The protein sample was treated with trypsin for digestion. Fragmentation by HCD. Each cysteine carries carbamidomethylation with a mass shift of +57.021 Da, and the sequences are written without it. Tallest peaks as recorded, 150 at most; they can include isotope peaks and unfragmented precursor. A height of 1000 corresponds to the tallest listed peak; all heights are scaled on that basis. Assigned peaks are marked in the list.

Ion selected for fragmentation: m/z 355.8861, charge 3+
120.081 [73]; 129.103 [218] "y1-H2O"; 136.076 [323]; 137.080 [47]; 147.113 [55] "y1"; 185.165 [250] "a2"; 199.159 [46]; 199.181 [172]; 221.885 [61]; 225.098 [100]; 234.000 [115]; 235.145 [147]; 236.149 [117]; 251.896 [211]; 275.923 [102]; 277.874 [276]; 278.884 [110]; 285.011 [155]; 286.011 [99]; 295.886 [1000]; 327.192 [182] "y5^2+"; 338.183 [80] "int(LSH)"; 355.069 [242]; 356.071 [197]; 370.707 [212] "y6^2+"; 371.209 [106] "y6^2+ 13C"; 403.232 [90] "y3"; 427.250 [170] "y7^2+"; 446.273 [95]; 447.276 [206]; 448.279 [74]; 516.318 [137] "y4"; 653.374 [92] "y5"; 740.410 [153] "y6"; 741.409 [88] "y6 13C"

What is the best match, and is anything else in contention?
1. VLLSHIQQK, 0.99

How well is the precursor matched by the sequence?
The m/z should be 355.8854 in theory, so the error is +2.1 ppm.

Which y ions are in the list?
y1, y3, y4, y5, y6 and y7.